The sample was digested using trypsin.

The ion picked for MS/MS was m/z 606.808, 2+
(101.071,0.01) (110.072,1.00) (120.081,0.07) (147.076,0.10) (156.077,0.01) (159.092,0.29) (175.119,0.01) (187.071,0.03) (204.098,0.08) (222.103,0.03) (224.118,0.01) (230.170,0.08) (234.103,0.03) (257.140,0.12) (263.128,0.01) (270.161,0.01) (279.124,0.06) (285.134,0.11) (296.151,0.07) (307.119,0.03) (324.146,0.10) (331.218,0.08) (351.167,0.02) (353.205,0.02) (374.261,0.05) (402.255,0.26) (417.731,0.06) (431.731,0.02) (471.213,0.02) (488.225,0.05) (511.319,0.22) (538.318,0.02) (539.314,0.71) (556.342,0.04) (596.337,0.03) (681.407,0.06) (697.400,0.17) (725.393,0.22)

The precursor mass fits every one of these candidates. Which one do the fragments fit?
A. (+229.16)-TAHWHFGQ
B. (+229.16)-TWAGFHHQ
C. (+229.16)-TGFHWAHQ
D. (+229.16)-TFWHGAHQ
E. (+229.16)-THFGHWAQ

Answer: A, (+229.16)-TAHWHFGQ.

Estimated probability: 0.99
Assigned peaks: 101.071 [imm Q], 110.072 [imm H], 120.081 [imm F], 147.076 [y1], 159.092 [imm W], 187.071 [y2-NH3], 204.098 [y2], 230.170 [whole tag], 257.140 [internal HF-CO], 285.134 [internal HF], 296.151 [internal HW-CO], 324.146 [internal HW], 331.218 [b1], 351.167 [y3], 374.261 [a2], 402.255 [b2], 431.731 [b5^2], 471.213 [internal WHF], 488.225 [y4], 511.319 [a3], 539.314 [b3], 697.400 [a4], 725.393 [b4]